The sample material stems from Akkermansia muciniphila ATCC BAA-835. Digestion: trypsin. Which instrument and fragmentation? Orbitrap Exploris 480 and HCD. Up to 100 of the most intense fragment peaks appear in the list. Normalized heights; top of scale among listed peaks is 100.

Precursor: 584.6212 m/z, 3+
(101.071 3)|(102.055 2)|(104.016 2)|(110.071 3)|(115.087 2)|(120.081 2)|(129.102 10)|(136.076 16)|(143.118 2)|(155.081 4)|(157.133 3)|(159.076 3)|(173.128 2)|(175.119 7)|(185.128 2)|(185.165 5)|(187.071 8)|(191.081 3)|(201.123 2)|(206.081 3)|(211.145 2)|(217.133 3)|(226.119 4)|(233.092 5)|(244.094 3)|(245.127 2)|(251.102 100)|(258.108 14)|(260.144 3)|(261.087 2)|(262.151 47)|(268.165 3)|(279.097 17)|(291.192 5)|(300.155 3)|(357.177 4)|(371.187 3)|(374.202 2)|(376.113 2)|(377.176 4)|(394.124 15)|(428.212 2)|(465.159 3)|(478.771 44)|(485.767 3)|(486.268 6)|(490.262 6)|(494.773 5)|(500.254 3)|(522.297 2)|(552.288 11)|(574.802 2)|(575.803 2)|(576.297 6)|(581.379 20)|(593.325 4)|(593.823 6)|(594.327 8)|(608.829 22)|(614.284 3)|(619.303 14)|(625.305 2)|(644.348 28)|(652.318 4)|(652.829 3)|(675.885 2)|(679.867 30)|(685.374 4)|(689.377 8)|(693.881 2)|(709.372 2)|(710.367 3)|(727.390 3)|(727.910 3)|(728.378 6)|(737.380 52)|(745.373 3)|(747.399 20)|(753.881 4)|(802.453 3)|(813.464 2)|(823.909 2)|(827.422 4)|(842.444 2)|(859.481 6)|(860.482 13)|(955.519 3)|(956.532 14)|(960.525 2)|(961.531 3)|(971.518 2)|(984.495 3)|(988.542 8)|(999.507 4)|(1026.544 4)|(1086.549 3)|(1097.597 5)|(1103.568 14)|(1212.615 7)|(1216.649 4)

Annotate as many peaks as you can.
101.071 (imm Q) | 102.055 (imm E) | 136.076 (imm Y) | 157.133 (AL-28 internal) | 159.076 (DA-28 internal) | 175.119 (y1) | 185.128 (AL internal) | 187.071 (DA internal) | 244.094 (DQ internal) | 245.127 (y2-17) | 251.102 (a2) | 258.108 (DAA internal) | 261.087 (b2-18) | 262.151 (y2) | 279.097 (b2) | 300.155 (ALD internal) | 357.177 (LDQ internal) | 374.202 (y6^2) | 376.113 (b3-18) | 377.176 (y3) | 394.124 (b3) | 428.212 (ALDQ internal) | 465.159 (b4) | 485.767 (y8-18^2) | 490.262 (y4) | 494.773 (y8^2) | 552.288 (y9^2) | 608.829 (y10^2) | 619.303 (y5) | 644.348 (y11^2) | 679.867 (y12^2) | 728.378 (y13-18^2) | 737.380 (y13^2) | 747.399 (y6) | 860.482 (y7) | 971.518 (y8-17) | 988.542 (y8) | 1086.549 (y9-17) | 1103.568 (y9) | 1216.649 (y10)

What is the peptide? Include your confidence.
{"DYDAALDQLKELDSR": "99%"}

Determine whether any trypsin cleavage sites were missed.
Missed sites: 1, after K10.